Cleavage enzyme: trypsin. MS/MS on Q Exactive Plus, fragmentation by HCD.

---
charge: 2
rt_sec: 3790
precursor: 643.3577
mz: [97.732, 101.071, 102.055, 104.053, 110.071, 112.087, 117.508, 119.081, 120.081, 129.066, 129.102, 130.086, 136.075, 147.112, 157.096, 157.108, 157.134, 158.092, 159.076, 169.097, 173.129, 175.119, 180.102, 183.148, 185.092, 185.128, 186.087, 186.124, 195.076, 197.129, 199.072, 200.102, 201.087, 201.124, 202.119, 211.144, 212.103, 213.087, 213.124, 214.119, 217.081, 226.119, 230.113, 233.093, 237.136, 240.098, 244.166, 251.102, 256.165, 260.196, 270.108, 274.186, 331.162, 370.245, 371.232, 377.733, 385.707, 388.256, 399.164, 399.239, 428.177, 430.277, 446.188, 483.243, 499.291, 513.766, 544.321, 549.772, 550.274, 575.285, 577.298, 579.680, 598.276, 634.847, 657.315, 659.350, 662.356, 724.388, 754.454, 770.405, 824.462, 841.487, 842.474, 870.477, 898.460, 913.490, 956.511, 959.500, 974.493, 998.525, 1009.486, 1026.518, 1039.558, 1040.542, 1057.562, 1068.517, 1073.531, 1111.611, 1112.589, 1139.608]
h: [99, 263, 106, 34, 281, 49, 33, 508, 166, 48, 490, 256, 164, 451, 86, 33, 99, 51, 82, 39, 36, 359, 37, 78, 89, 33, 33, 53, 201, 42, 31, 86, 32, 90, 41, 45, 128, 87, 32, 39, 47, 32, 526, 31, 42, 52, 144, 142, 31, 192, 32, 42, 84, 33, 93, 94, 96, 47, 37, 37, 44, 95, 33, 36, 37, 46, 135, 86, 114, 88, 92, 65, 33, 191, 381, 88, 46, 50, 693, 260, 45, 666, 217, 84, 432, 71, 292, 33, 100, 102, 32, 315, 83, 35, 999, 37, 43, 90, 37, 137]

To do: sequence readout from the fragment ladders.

The precursor at m/z 643.3577, charge 2+, has a neutral mass of 1284.701 Da.

y ladder, starting at 19.018 for water plus a proton, read from the C-terminus:
y1 147.112: +128.094 = K
y2 260.196: +113.084 = L/I
y3 388.256: +128.060 = Q
Difference between MH+ and the last y ion: 897.45 = residues left unassigned

b-ion series, N-terminus onward, starting at 1.007 (a proton):
b? 399.239: +398.232 = residues left unassigned
b? 657.315: +258.076 = perhaps E + E
b? 770.405: +113.090 = L/I
b? 898.460: +128.055 = Q
b? 1026.518: +128.058 = Q
b? 1139.608: +113.090 = L/I
From the final b ion to the whole peptide (MH+ minus water): 128.09 = K

Reading, N- to C-terminus: {398.232}{258.076}LQQLK (unresolved stretches are given as masses). Any L could be I.

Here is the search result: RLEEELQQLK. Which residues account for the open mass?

398.232: RLE, 398.228 by calculation
258.076: EE, 258.085 by calculation
The peptide's calculated mass is 1284.704 Da.

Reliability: secure
Assignments: {"imm(Q)": 101.07, "imm(E)": 102.06, "imm(R-NH3)": 112.09, "y1-H2O": 129.10, "y1-NH3": 130.09, "y1": 147.11, "y2": 260.20, "y3-H2O": 370.25, "y3-NH3": 371.23, "b6++": 385.71, "y3": 388.26, "b3": 399.24, "y4-NH3": 499.29, "b8++": 513.77, "precursor-NH3++": 634.85, "b5": 657.32, "b6": 770.41, "b7": 898.46, "y8-H2O": 998.53, "b8-NH3": 1009.49, "b8": 1026.52, "y9-H2O": 1111.61, "y9-NH3": 1112.59, "b9": 1139.61}
Likely co-fragmented peptide: TQTDSPLNGVVR [z=2] - y1 175.12, b2 230.11, y2 274.19, b3 331.16, y4 430.28, b4 446.19, y5 544.32, y7 754.45, y8 841.49, y9 956.51, y10 1057.56